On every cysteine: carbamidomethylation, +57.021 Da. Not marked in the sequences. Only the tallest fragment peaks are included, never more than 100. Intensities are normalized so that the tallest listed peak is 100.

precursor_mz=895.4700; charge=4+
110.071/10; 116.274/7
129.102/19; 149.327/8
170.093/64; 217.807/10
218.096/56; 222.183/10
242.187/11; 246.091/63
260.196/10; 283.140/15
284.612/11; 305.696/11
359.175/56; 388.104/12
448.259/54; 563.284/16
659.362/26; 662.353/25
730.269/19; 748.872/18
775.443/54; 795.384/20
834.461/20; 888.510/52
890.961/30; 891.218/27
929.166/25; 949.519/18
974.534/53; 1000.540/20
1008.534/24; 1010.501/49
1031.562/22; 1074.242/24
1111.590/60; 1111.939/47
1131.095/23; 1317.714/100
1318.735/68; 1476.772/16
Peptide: NMLEAVHTIHQHGIVHSDLKPANFLIVDGMLK via the M+1 peak
Probability: 65%
Competing matches: NMLEAVHTIHQ[Deamidated]HGIVHSDLKPANFLIVDGMLK (25%)
Protein: Dual specificity protein kinase TTK (TTK, P33981) | Position in protein: 630-661 | Protein's organism: Homo sapiens
Fragment annotation (first sequence): 110.071 is immonium H | 129.102 is y1-H2O+ | 218.096 is a2+ | 242.187 is y2-H2O+ | 246.091 is b2+ | 260.196 is y2+ | 283.140 is internal PAN | 359.175 is b3+ | 448.259 is y4+ | 563.284 is y5+ | 659.362 is y12++ | 662.353 is y6+ | 775.443 is y7+ | 795.384 is b7+ | 888.510 is y8+ | 890.961 is precursor-NH3++++ | 891.218 is precursor-NH3++++ M+1 | 949.519 is y17++ | 1010.501 is b18++ | 1111.590 is y30+++ | 1131.095 is b20++ | 1317.714 is y12+

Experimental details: In terms of species, the sample is from Homo sapiens. The peptides come from proteins digested with trypsin. The method of fragmentation was HCD.